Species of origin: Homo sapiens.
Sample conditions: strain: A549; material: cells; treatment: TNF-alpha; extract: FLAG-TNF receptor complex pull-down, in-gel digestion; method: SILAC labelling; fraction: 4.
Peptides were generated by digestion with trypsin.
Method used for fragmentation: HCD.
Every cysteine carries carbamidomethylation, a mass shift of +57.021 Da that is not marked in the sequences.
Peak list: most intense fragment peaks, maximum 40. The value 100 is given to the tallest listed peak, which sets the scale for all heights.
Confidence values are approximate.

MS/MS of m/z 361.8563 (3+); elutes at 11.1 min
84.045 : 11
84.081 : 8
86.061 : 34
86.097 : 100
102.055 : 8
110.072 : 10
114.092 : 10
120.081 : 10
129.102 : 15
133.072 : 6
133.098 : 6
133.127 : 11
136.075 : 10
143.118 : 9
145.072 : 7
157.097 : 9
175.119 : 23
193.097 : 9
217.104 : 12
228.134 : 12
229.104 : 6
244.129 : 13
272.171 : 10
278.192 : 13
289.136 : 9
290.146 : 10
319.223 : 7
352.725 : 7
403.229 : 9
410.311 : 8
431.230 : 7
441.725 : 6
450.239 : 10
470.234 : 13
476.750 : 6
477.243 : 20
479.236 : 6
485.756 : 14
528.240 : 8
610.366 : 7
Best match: (+42.01)-AAREPNIDR - 99%
Formula: C44H74N16O16 | Monoisotopic mass: 1082.5469 Da | Share of listed intensity explained: 56% | Bond coverage: 6 of 8 | Protein: Eukaryotic translation initiation factor 4B (EIF4B, P23588) | Location: 79-87 | Taxon: Homo sapiens | Order not fixed by the main ion series: R3-E4, P5-N6
Interpreted peaks: imm. L/I 86.097 | a1 86.061 | y1 175.119 | y8-NH3^2+ 477.243 | y8^2+ 485.756 | b4 470.234 | internal NI 228.134 | imm. E-H2O 84.045 | y2 290.146 | y7^2+ 450.239 | a2 157.097 | y3 403.229 | imm. E 102.055 | y7-NH3^2+ 441.725 | y8-H2O^2+ 476.750